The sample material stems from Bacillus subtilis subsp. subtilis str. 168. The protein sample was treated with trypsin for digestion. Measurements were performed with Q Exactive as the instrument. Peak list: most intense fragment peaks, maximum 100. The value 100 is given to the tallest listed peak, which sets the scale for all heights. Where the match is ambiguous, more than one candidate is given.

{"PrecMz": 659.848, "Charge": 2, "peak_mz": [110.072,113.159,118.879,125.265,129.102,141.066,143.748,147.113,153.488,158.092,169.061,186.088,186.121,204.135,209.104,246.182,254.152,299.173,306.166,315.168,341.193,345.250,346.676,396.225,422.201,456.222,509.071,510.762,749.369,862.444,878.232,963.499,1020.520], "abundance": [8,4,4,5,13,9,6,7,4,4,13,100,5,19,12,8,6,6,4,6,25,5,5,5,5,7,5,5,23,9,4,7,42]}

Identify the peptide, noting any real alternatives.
{"ANIGTIGHVDHGK": "very high"}

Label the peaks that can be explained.
110.072 (imm. H) | 129.102 (y1-H2O) | 147.113 (y1) | 158.092 (a2) | 169.061 (b2-NH3) | 186.088 (b2) | 204.135 (y2) | 299.173 (b3) | 341.193 (y3) | 346.676 (y6^2) | 456.222 (y4) | 510.762 (y10^2) | 749.369 (y7) | 862.444 (y8) | 963.499 (y9) | 1020.520 (y10)

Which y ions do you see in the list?
y1, y2, y3, y4, y6, y7, y8, y9 and y10.

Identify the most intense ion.
m/z 186.088, ion b2, the first 2 residues (AN), charge 1+.